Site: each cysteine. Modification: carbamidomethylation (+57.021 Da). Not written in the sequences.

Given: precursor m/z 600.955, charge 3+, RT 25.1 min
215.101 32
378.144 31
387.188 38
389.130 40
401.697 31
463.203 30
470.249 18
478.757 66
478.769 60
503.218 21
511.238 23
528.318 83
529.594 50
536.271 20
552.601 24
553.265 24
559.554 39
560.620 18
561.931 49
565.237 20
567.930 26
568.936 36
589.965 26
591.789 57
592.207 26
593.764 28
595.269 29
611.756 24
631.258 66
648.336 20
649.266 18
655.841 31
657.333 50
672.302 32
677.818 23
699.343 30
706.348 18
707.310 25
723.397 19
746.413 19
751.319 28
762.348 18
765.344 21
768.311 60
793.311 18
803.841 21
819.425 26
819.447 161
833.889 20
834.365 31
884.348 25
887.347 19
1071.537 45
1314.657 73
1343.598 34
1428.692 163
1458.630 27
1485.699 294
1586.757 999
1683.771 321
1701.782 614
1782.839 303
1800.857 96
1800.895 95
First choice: VDTGDIEDHPGHGNLPK - 99%
Modifications: none; Chemical formula: C76H117N23O28; Monoisotopic mass: 1799.8438 Da; Backbone bonds with an ion: 9 of 16; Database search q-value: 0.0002; Residues whose order the peaks leave open: I6-E7, P10-H12, G13-K17
Marked peaks:
- 215.101: b2
- 387.188: int TGDI
- 389.130: int DTGD
- 463.203: int PGHGN
- 470.249: y9-NH3²⁺
- 478.757: y9²⁺
- 528.318: y5
- 529.594: y15³⁺
- 536.271: y10²⁺
- 567.930: y16³⁺
- 591.789: y11-H2O²⁺
- 657.333: y12²⁺
- 819.447: y8
- 1071.537: y10
- 1428.692: y13
- 1485.699: y14
- 1586.757: y15
- 1683.771: y16-H2O
- 1701.782: y16
- 1800.857: precursor

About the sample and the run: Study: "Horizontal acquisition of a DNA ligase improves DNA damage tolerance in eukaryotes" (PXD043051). Organism of origin: Adineta vaga. Soluble protein extraction by Dounce lysis, dialysis, FASP tryptic digestion, nanoUHPLC (C18 25 cm) on timsTOF Pro (Bruker) nanoLC-MS/MS. Recorded for this sample: material: whole animal soluble protein extract. For digestion, trypsin was used. The mass spectrometer used for acquisition was timsTOF Pro.